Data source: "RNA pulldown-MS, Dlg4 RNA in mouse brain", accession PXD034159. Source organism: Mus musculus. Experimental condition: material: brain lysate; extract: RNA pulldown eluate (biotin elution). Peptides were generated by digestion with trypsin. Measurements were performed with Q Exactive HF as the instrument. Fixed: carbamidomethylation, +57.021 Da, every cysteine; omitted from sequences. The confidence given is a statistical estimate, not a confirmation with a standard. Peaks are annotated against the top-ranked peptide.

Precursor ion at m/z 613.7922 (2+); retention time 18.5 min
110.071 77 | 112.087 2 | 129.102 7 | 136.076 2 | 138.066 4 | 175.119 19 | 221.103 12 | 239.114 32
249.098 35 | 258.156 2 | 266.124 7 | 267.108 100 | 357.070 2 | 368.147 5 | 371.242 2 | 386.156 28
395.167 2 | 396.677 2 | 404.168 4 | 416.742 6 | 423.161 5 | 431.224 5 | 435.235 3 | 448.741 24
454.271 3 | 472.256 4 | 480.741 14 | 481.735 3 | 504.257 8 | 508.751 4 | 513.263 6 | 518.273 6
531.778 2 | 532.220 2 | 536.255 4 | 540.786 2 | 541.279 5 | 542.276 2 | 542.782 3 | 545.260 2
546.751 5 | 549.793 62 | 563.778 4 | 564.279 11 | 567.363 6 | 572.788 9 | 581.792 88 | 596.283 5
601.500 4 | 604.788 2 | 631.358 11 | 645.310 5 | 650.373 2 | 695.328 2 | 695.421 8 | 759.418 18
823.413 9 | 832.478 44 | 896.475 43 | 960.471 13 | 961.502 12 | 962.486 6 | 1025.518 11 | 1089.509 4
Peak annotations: y1 = 175.12 | y3 = 435.24 | y6 = 823.41 | y7 = 960.47 | y7^2 = 480.74 | y8 = 1089.51 | y8^2 = 545.26 | b2 = 267.11 | b3 = 404.17 | b4 = 532.22 | b5 = 645.31 | b6^2 = 396.68 | y2-CH4SO = 258.16 | y3-CH4SO = 371.24 | y4-CH4SO = 518.27 | y5-CH4SO = 631.36 | y6-CH4SO = 759.42 | y7-CH4SO = 896.48 | y7-CH4SO^2 = 448.74 | y8-CH4SO = 1025.52 | y8-CH4SO^2 = 513.26 | y8-H2O^2 = 536.26 | b2-H2O = 249.10 | b3-H2O = 386.16 | a2 = 239.11 | precursor-CH4SO^2 = 581.79 | precursor-H2O^2 = 604.79 | internal-HQ = 266.12 | internal-EHQ = 395.17 | immonium H = 110.07 | immonium R-NH3 = 112.09
Candidate peptides: {"HEHQLM[Oxidation]LM[Oxidation]R": 0.99}
PTMs: oxidation on M6 and oxidation on M8
Chemical formula: C50H83N17O15S2
Calculated mass: 1225.5696 Da
Precursor error: +0.2 ppm
Share of listed intensity explained: 68%
Backbone bonds with an ion: 7 of 8
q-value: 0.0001
Protein's organism: Mus musculus
Precursor neutral mass: 1225.570 Da